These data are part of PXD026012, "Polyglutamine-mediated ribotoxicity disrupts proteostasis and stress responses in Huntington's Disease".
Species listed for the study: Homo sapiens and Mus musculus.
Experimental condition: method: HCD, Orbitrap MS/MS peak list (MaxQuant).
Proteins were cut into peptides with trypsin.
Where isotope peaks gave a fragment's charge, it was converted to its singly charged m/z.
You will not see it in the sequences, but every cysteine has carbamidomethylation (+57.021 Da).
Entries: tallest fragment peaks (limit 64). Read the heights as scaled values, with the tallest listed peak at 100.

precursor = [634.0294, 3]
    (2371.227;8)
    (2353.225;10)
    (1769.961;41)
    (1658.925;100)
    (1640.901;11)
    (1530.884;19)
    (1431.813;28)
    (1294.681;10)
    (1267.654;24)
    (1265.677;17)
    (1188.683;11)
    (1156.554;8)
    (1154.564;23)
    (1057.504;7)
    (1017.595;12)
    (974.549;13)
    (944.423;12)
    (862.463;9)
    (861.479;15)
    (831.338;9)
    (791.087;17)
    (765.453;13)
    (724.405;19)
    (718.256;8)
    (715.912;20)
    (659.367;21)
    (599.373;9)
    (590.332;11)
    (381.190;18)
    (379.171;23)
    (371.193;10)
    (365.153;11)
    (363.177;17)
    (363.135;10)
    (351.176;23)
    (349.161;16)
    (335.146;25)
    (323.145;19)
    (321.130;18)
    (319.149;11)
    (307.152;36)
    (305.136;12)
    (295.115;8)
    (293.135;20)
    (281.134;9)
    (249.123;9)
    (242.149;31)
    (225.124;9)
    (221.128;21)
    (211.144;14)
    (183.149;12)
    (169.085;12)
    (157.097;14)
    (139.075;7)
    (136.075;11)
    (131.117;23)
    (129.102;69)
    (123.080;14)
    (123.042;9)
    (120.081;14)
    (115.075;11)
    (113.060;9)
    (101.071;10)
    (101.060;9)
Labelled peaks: {"861.48": "y7", "974.55": "y8", "1188.68": "y10", "659.37": "y11++", "715.91": "y12++", "765.45": "y13++", "1658.93": "y14", "242.15": "b2", "371.19": "b3", "1640.90": "y14-H2O", "1769.96": "y15-NH3", "225.12": "b2-NH3", "101.07": "imm(Q)"}
Shortlist:
- LQEVIETLLSLEKQTR | probable, 90%
Mods: none
Formula: C83H146N22O28
Matched intensity: 28%
Bonds covered: 7 of 15
Observed mass: 1899.066 Da